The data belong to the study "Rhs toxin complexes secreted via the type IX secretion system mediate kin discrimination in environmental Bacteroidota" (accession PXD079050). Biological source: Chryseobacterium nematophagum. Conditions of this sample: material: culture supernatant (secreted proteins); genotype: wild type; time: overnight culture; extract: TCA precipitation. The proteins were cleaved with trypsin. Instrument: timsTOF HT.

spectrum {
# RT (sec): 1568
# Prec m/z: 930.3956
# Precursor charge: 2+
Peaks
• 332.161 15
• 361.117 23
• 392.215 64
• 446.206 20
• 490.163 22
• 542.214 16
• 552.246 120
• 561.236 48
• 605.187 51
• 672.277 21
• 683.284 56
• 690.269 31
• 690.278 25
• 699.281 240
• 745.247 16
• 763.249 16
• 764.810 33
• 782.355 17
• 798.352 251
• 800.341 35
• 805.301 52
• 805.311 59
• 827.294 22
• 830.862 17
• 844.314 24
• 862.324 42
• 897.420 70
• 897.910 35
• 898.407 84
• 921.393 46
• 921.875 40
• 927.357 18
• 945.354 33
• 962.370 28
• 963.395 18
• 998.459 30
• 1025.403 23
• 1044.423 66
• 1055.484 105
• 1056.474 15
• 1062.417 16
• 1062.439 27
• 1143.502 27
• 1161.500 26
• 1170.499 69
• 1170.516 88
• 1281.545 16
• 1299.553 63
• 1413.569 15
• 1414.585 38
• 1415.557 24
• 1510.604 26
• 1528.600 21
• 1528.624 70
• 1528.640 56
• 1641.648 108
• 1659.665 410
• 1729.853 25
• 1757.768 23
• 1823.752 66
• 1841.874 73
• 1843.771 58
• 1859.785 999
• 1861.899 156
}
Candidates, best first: {"TVMNDQ[Deamidated]DGTVVM[Oxidation]C[Carbamidomethyl]GSTK": 0.99}
Calculated mass: 1858.7747 Da
Matched intensity: 74%
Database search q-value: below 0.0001
Assigned peaks: 1859.785 parent; 1659.665 y(15); 798.352 y(7); 699.281 y(6); 552.246 y(5); 1641.648 y(15)-H2O; 1055.484 y(10); 1170.516 y(11); 1528.624 y(14); 897.420 y(8); 1044.423 b(10)-H2O; 392.215 y(4); 1299.553 y(12); 805.301 b(7); 561.236 b(5); 921.393 parent-H2O++; 862.324 b(8); 921.875 parent-NH3++; 1414.585 y(13); 945.354 b(9)-H2O; 764.810 y(14)++; 998.459 y(9); 1143.502 b(11)-H2O; 1062.439 b(10); 1510.604 y(14)-H2O; 1161.500 b(11); 690.278 b(6); 844.314 b(8)-H2O; 361.117 int MND; 490.163 int MNDQ[Deamidated]; 672.277 b(6)-H2O; 446.206 b(4); 1281.545 y(12)-H2O; 332.161 b(3)